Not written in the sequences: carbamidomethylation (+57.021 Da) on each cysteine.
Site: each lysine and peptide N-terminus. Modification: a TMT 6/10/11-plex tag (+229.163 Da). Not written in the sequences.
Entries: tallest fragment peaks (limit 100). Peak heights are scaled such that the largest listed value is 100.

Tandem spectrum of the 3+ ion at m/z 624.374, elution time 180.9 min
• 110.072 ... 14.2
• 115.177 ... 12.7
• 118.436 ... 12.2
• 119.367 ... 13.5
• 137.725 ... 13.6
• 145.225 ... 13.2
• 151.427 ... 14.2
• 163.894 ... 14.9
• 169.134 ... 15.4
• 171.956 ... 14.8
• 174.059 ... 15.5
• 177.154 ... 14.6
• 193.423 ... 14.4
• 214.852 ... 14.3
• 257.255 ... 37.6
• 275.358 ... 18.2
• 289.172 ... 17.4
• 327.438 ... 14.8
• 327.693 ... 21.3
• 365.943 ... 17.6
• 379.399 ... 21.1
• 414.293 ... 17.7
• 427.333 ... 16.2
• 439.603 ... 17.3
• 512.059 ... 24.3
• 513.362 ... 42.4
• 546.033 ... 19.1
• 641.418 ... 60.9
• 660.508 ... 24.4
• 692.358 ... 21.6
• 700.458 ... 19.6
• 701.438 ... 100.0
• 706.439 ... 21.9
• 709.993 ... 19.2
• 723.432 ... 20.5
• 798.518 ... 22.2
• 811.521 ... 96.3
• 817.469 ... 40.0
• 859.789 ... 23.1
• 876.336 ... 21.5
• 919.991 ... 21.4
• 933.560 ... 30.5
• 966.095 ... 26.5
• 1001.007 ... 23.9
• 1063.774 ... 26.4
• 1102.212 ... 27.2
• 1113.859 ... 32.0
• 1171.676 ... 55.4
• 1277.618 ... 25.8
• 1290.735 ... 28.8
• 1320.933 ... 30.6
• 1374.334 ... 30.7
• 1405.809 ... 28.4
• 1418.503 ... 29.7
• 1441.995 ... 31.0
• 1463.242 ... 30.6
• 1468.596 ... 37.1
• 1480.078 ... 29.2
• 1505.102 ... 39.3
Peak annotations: b2 (414.29) | b3 (513.36) | b4 (641.42) | y4 (701.44) | b6 (811.52)
Proposed sequence: LAVQLGMLDPVEK
Certainty: 90%
Other possibilities: none
Mods: only the fixed ones; Monoisotopic mass: 1870.1004 Da; Bonds covered: 5 of 12; From protein: Peroxiredoxin 6, 1-Cys peroxiredoxin (MGAL_10B004040, A0A8B6FA66); Precursor neutral mass: 1870.100 Da

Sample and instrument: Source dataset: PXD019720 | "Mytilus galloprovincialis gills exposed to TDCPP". The biological source of the sample is Mytilus galloprovincialis. Protein digestion was performed with trypsin. The experiment used LTQ Orbitrap Elite as its mass spectrometer.